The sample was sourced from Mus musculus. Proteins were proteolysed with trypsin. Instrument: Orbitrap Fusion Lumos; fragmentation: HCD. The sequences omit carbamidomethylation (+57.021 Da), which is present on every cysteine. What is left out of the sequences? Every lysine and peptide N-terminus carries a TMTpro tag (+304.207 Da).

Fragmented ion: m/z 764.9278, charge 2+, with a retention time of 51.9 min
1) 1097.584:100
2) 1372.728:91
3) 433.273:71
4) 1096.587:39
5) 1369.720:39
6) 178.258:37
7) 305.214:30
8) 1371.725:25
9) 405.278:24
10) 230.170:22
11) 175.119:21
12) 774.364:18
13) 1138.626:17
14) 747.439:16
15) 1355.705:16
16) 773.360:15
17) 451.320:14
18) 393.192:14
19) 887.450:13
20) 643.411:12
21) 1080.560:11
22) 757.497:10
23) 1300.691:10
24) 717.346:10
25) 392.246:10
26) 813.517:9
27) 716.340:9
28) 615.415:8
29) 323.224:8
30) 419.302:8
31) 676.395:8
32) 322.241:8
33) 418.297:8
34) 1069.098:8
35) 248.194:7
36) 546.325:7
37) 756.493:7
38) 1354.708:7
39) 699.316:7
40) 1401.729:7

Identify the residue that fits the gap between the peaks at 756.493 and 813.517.
The spacing of 57.024 matches glycine (G), whose residue mass is 57.021.

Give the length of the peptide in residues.
11 amino acid residues.

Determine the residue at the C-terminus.
It is arginine (R).

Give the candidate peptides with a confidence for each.
QPLLGPPESMR
Assignment confidence: almost certain

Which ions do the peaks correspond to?
175.119 -> y1, 305.214 -> intact tag, 393.192 -> y3, 405.278 -> a1, 433.273 -> b1, 615.415 -> a3, 643.411 -> b3, 699.316 -> y6-NH3, 716.340 -> y6, 756.493 -> b4, 773.360 -> y7, 813.517 -> b5, 1096.587 -> y10

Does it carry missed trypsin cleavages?
None present.

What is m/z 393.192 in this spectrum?
The peak at m/z 393.192 is the ion y3, which here means the last 3 residues (SMR), charge 1+.

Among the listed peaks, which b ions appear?
b1, b3, b4 and b5.

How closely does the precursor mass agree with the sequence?
That is an error of +0.4 ppm, since the calculated m/z is 764.9275.